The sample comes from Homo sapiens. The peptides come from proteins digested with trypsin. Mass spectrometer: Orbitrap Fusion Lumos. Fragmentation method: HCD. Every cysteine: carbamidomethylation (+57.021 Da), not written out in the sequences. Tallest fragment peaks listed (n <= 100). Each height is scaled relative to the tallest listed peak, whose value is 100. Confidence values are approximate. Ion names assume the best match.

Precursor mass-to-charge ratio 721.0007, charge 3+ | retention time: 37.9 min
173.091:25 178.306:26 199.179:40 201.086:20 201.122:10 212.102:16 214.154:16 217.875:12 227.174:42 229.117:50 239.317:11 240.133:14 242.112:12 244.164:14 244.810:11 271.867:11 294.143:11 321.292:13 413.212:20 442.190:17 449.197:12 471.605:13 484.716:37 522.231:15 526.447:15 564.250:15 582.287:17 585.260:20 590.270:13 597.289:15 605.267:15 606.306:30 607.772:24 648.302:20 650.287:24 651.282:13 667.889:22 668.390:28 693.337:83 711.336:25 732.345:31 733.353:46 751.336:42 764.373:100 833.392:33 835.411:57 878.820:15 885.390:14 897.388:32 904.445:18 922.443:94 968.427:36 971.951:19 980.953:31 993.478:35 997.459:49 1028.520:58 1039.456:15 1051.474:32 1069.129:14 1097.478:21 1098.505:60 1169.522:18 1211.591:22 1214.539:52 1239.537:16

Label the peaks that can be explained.
244.16: y2
606.31: y6
693.34: y7
764.37: y8
835.41: y9
922.44: y10
993.48: y11
980.95: y22^2+
201.09: b2
442.19: b5
968.43: b11
1097.48: b12
1239.54: b14
971.95: y22-H2O^2+
173.09: a2
242.11: int(PGS)

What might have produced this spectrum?
1. AEPGSPTAAEGEAASAASSTSSPK (99%)

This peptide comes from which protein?
Myristoylated alanine-rich C-kinase substrate (MARCKS, P29966), residues 114 to 137.